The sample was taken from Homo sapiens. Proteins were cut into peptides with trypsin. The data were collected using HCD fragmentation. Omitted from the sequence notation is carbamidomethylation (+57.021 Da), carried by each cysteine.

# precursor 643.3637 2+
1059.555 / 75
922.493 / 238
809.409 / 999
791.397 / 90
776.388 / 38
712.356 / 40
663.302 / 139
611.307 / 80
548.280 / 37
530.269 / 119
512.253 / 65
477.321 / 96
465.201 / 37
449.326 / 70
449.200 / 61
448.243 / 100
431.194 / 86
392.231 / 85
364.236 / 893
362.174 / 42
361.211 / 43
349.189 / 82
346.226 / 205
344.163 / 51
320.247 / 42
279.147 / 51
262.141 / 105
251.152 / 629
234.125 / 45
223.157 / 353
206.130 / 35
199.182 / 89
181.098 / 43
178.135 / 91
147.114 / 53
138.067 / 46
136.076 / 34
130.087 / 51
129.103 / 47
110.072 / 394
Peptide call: ILHLPTYSVDK
How sure: 0.99
Mass error: +3.9 ppm
Intensity explained: 84%
Bonds covered: 9 of 10
Neutral mass: 1284.713 Da
Residues the ladder does not order: none
Peak assignments: 147.114 -> y1, 262.141 -> y2, 361.211 -> y3, 448.243 -> y4, 611.307 -> y5, 712.356 -> y6, 809.409 -> y7, 922.493 -> y8, 1059.555 -> y9, 364.236 -> b3, 477.321 -> b4, 129.103 -> y1-H2O, 130.087 -> y1-NH3, 791.397 -> y7-H2O, 346.226 -> b3-H2O, 199.182 -> a2, 449.326 -> a4, 223.157 -> internal LH-CO, 251.152 -> internal LH, 344.163 -> internal PTY-H2O, 362.174 -> internal PTY, 465.201 -> internal YSVD, 663.302 -> internal PTYSVD, 110.072 -> imm. H, 136.076 -> imm. Y